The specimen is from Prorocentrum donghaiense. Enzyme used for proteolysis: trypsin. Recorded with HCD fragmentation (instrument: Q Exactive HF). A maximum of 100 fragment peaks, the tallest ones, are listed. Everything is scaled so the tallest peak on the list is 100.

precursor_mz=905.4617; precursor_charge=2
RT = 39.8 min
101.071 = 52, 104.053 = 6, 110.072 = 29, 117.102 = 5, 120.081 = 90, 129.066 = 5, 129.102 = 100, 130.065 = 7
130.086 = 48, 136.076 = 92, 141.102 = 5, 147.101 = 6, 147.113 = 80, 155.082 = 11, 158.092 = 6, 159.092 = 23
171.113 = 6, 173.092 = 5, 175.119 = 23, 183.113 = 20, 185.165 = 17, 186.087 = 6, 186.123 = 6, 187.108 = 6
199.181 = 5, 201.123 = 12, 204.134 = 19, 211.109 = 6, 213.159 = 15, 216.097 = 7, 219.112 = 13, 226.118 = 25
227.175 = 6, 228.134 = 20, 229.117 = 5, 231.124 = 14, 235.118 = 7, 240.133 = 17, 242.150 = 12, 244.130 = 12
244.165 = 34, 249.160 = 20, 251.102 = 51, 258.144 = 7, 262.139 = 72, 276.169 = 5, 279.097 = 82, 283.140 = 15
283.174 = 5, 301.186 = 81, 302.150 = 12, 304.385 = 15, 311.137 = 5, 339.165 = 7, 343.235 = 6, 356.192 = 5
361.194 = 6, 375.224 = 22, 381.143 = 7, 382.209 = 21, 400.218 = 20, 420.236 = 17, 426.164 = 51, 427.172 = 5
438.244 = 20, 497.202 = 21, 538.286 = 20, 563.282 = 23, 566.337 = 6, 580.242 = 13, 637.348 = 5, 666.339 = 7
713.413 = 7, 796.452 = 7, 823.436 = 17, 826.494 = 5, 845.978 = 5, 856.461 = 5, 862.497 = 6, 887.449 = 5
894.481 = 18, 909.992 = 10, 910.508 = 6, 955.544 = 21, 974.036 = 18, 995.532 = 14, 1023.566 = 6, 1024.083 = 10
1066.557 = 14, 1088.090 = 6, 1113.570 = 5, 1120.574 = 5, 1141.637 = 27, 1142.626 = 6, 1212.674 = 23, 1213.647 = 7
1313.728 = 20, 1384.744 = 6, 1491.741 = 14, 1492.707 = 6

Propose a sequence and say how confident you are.
DYFATASVELFKHPGK - confident

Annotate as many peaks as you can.
110.072 imm(H), 120.081 imm(F), 129.102 y1-H2O, 130.086 y1-NH3, 136.076 imm(Y), 147.113 y1, 155.082 int PG, 173.092 int AT, 186.123 y2-H2O, 187.108 y2-NH3, 201.123 int VE-CO, 204.134 y2, 211.109 int VE-H2O, 219.112 int FA, 226.118 int ATA-H2O, 229.117 int VE, 235.118 int HP, 240.133 int ASV-H2O, 244.130 int ATA, 251.102 a2, 258.144 int ASV, 276.169 int FK, 279.097 b2, 283.174 y3-H2O, 301.186 y3, 311.137 int YF, 420.236 y4-H2O, 426.164 b3, 438.244 y4, 497.202 b4, 566.337 y5, 580.242 b5-H2O, 713.413 y6, 826.494 y7, 955.544 y8, 1141.637 y10, 1212.674 y11, 1313.728 y12, 1384.744 y13, 1491.741 b13-H2O, 1492.707 b13-NH3

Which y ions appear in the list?
y1, y2, y3, y4, y5, y6, y7, y8, y10, y11, y12 and y13.